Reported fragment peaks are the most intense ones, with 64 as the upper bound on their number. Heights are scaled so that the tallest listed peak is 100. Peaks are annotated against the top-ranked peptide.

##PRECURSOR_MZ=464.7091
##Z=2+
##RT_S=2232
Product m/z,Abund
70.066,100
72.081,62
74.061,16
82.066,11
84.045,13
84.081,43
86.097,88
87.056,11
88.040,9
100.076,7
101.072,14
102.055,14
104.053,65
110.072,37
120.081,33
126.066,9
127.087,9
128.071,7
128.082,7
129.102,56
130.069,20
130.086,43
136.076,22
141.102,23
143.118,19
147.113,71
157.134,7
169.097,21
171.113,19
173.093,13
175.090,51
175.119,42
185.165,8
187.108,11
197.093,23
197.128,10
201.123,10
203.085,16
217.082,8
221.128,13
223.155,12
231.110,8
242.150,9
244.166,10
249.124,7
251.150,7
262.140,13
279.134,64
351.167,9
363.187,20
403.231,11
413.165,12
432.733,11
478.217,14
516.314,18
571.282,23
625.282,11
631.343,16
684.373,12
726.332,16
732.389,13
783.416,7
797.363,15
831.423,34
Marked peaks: immonium T (74.061), immonium K-NH3 (84.081), immonium D (88.040), immonium M (104.053), immonium F (120.081), y1-H2O (129.102), y1-NH3 (130.086), y1 (147.113), a2 (175.090), b2 (203.085), y2 (262.140), y3 (363.187), y4 (478.217), y5 (625.282), y6 (726.332), y7 (797.363)
Hits:
1) MATFDTDK | 0.99
Intensity explained: 34% | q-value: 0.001 | Taxon: Caenorhabditis elegans | Measured neutral mass: 927.404 Da

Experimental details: The study's record names Caenorhabditis elegans and Homo sapiens. The digest was prepared with trypsin. Mass spectrometer: Q Exactive HF. Fragmentation method: HCD.